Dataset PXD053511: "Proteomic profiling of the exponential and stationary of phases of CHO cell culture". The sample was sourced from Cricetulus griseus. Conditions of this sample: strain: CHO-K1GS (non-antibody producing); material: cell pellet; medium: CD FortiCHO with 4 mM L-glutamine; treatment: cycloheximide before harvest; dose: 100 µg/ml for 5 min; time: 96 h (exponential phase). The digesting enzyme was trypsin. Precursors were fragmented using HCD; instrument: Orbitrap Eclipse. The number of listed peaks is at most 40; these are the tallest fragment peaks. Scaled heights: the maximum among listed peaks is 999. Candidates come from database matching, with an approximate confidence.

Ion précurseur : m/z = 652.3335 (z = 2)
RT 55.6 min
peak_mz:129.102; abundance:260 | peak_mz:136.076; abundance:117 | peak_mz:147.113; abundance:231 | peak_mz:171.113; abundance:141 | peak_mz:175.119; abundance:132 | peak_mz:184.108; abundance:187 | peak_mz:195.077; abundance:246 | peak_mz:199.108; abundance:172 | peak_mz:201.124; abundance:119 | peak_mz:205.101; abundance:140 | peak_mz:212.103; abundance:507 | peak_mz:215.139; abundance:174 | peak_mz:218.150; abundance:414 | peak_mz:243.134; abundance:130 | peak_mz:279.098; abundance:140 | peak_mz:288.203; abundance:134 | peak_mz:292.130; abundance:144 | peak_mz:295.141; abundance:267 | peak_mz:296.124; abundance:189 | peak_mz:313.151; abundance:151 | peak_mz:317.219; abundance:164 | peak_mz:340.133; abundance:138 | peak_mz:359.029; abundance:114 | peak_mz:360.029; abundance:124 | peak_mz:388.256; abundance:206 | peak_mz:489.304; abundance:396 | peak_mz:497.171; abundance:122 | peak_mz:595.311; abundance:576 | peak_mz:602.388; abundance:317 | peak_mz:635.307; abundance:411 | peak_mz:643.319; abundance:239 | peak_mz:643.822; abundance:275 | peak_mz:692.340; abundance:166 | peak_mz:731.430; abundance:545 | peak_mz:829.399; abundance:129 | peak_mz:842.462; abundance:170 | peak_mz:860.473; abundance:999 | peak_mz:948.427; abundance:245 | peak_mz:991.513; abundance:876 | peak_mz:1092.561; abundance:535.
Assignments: y1-H2O 129.102 | y1 147.113 | int. AV 171.113 | a2 184.108 | b2-NH3 195.077 | int. PT 199.108 | y2-NH3 201.124 | b2 212.103 | int. IT 215.139 | y2 218.150 | int. EI 243.134 | b3-H2O 295.141 | b3-NH3 296.124 | b3 313.151 | y3 317.219 | y4 388.256 | y5 489.304 | y11^2 595.311 | y6 602.388 | p-NH3^2 643.822 | y7 731.430 | y8-H2O 842.462 | y8 860.473 | y9 991.513 | y10 1092.561
Likeliest peptide: NPTMEEITAVAK (99%)
Share of listed intensity explained: 77%; Bond coverage: 11 of 11; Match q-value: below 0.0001; Protein match: Antigen peptide transporter 1 (Tap2, G3HQS9); Location: 582-593; Protein's organism: Cricetulus griseus